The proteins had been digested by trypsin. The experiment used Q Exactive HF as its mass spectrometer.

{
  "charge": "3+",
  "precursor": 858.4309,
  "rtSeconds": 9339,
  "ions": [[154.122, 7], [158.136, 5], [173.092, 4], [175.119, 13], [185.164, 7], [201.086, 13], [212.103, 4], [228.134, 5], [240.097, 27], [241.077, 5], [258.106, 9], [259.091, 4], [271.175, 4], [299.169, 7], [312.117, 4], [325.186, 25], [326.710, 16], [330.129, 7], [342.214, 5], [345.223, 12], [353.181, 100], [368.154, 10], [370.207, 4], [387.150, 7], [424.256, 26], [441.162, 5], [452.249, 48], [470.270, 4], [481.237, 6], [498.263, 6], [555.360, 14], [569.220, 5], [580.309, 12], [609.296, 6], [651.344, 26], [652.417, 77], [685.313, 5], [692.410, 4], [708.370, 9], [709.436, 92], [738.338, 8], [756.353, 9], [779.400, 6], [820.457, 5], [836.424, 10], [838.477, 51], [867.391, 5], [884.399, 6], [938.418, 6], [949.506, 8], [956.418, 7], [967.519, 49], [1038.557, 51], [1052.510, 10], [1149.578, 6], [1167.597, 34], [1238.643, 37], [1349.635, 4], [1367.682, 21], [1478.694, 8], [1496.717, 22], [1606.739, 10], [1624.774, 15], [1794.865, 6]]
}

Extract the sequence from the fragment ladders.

The uncharged mass of the precursor at m/z 858.4309 (3+) is 2572.271 Da.

Start at 19.018 (water plus a proton) and follow the y series from the C-terminus:
y1 175.119: +156.101 = R
y3 345.223: +170.104 = a gap, perhaps A + V, or G + L/I
y5 555.360: +210.137 = a gap, perhaps L/I + P
y6 652.417: +97.057 = P
y7 709.436: +57.019 = G
y8 838.477: +129.041 = E
y9 967.519: +129.042 = E
y10 1038.557: +71.038 = A
y11 1167.597: +129.040 = E
y12 1238.643: +71.046 = A
y13 1367.682: +129.039 = E
y14 1496.717: +129.035 = E
y15 1624.774: +128.057 = Q
y17 1794.865: +170.091 = a gap, perhaps A + V, or G + L/I
Difference between MH+ and the last y ion: 778.41 = a gap of unknown composition

From a start of one proton (1.007), the b ions read from the N-terminal end:
b 240.097: +239.090 = a gap of unknown composition
b 353.181: +113.084 = L/I
b 452.249: +99.068 = V
b 580.309: +128.060 = Q
b 651.344: +71.035 = A
b 708.370: +57.026 = G
b 779.400: +71.030 = A
b 836.424: +57.024 = G
b 949.506: +113.082 = L/I

The steps fix <gap 239.090>LVQAGAGLQEEAEAEEGP<gap 210.137><gap 170.104>R, where a mass stands for residues that they leave open. Any L could be I.

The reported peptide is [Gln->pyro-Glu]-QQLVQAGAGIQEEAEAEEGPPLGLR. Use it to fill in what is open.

[Gln->pyro-Glu]-QQ weighs 239.091, for the gap of 239.090.
PL weighs 210.137, for the gap of 210.137.
GL weighs 170.106, for the gap of 170.104.
Its calculated mass is 2572.277 Da, and the precursor gives 2572.271.

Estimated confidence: very high, 99%
Explained peaks: 175.119 -> y1; 345.223 -> y3; 555.360 -> y5; 652.417 -> y6; 326.710 -> y6²⁺; 709.436 -> y7; 838.477 -> y8; 967.519 -> y9; 1038.557 -> y10; 1167.597 -> y11; 1238.643 -> y12; 1367.682 -> y13; 1496.717 -> y14; 1624.774 -> y15; 1794.865 -> y17; 240.097 -> b2; 353.181 -> b3; 452.249 -> b4; 580.309 -> b5; 651.344 -> b6; 708.370 -> b7; 779.400 -> b8; 836.424 -> b9; 949.506 -> b10; 271.175 -> y2-NH3; 692.410 -> y7-NH3; 820.457 -> y8-H2O; 1149.578 -> y11-H2O; 1478.694 -> y14-H2O; 1052.510 -> y21-H2O²⁺; 212.103 -> a2; 325.186 -> a3; 424.256 -> a4; 173.092 -> int. EA-CO; 201.086 -> int. EA; 228.134 -> int. VQ; 258.106 -> int. QE; 259.091 -> int. EE; 299.169 -> int. VQA; 312.117 -> int. EEA-H2O; 330.129 -> int. EEA; 370.207 -> int. AGIQ; 387.150 -> int. QEE